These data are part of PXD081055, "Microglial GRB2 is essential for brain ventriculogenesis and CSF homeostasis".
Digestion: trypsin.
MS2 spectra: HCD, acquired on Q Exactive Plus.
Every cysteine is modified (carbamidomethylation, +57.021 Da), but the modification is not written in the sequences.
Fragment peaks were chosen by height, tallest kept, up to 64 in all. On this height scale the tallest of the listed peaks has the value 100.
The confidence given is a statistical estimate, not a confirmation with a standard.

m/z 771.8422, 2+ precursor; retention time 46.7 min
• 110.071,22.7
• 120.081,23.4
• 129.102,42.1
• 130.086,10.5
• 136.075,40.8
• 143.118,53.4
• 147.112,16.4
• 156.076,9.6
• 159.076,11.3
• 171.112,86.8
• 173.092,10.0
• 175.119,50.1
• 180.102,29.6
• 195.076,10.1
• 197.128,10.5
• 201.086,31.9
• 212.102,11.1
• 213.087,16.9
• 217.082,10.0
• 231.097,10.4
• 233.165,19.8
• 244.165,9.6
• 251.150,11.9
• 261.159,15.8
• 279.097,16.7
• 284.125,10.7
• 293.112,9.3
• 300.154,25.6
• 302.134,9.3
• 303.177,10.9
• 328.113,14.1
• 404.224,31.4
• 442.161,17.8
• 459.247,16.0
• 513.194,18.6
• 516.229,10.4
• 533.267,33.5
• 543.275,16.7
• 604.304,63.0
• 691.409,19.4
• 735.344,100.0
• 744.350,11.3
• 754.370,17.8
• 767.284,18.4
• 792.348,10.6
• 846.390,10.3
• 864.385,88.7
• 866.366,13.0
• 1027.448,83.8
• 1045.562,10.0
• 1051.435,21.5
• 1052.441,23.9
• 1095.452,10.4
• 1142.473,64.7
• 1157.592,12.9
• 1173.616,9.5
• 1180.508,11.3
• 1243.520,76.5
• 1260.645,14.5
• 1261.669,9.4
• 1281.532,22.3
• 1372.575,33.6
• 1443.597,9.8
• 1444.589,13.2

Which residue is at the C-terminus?
Arginine (R).

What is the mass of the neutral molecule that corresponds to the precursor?
A neutral mass of 1541.670 Da follows from (m/z − 1.00728) × 2.

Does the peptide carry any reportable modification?
None.

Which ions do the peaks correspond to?
175.119 y1, 303.177 y2, 404.224 y3, 533.267 y4, 604.304 y5, 735.344 y6, 864.385 y7, 1027.448 y8, 1142.473 y9, 1243.520 y10, 1372.575 y11, 1443.597 y12, 171.112 b2, 300.154 b3, 516.229 b5, 143.118 a2, 173.092 int AE-CO, 201.086 int AE, 213.087 int ET-H2O, 217.082 int TD, 231.097 int ET, 279.097 int DY, 284.125 int AET-H2O, 293.112 int YE, 302.134 int AET, 136.075 imm Y, 1444.589 y12 13C

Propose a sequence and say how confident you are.
VAETDYEMAETQR
Confidence in the match: 0.99

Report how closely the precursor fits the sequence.
Theoretical m/z 771.8407; mass error +2.0 ppm.

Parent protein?
Neurofibromin PH domain-containing protein (Nf1, Q3TYD2), residues 778 to 790.